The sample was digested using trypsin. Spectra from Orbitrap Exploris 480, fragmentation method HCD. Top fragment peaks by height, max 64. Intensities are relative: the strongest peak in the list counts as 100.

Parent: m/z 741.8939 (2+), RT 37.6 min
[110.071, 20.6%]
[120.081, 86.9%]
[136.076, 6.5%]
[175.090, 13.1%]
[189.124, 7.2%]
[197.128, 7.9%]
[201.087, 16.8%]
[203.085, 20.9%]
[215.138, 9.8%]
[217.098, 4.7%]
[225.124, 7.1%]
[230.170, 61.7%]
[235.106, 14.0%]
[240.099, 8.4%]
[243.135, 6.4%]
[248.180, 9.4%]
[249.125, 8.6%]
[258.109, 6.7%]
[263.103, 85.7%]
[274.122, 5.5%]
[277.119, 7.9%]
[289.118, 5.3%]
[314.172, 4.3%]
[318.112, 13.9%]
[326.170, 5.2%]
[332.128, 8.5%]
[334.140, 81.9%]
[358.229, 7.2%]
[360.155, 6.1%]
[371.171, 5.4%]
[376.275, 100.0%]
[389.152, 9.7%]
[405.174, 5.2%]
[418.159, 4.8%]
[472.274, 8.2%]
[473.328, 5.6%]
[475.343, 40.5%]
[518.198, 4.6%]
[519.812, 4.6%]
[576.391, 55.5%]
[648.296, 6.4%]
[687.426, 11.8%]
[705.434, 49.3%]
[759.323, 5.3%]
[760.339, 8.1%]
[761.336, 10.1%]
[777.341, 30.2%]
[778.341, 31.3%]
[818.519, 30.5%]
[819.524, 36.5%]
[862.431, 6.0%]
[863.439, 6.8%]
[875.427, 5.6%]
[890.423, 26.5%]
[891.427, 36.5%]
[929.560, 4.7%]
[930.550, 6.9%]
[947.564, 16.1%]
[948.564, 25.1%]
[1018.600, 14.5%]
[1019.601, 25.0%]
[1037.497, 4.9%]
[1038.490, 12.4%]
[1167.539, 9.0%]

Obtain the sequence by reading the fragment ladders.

The neutral mass is 1481.773 Da for the 2+ precursor at m/z 741.8939.

y ladder (C-terminus first), start = water + proton (19.018):
y1 376.275: +357.257 = K(+229.16)
y2 475.343: +99.068 = V
y3 576.391: +101.048 = T
y4 705.434: +129.043 = E
y5 818.519: +113.085 = L/I
y6 947.564: +129.045 = E
y7 1018.600: +71.036 = A
From the last y ion to the intact peptide (MH+): 464.18 = a gap that this step does not resolve

b ladder from the N-terminus, baseline proton = 1.007:
b2 263.103: +262.096 = a gap (could be D + F, or M + M, in either order)
b3 334.140: +71.037 = A
b ion 778.341: +444.201 = a gap that this step does not resolve

The complement of y 1018.600 lies 131.05 from b 334.140: M

Result: {262.096}AMAELETVK[TMT6plex], incomplete where a mass is shown. Leu and Ile weigh the same, so both are written L.

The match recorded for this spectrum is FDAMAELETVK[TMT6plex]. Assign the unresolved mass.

Gap 262.096 -> FD (262.095)
The peptide's calculated mass is 1481.764 Da.

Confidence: 0.90
Explained peaks: {"120.081": "immonium F", "175.090": "AM-28 internal", "201.087": "AE internal", "203.085": "AM internal", "215.138": "EL-28 internal", "225.124": "EL-18 internal", "230.170": "whole tag", "235.106": "a2", "243.135": "EL internal", "263.103": "b2", "274.122": "AMA internal", "314.172": "AEL internal", "318.112": "DAM internal", "332.128": "MAE internal", "334.140": "b3", "376.275": "y1", "389.152": "DAMA internal", "475.343": "y2", "576.391": "y3", "687.426": "y4-18", "705.434": "y4", "760.339": "b7-18", "778.341": "b7", "818.519": "y5", "947.564": "y6", "1018.600": "y7"}